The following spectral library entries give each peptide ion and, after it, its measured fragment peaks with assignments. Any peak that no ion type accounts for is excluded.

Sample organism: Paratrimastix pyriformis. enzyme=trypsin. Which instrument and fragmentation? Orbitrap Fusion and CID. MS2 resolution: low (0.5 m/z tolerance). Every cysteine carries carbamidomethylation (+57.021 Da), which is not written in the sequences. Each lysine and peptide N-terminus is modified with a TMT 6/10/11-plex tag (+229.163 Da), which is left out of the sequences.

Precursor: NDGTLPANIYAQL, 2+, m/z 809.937
242.3  33 "y2-H2O"
260.2  67 "y2"
331.2  64 "y3"
477.2  33 "y4-NH3"
494.2  153 "y4"
617.3  107 "b4"
721.3  53 "y6"
730.4  999 "b5"
731.4  67 "b5+i"
774.4  44 "y7-H2O"
800.9  261 "p-H2O^2"
872.4  50 "y8-NH3"
889.5  767 "y8"
898.5  87 "b7"
1002.6  85 "y9"
1012.5  73 "b8"
1125.7  466 "b9"
1126.6  37 "b9+i"
1288.8  183 "b10"
1359.8  232 "b11"
1360.7  27 "b11+i"
Probability correct: 0.99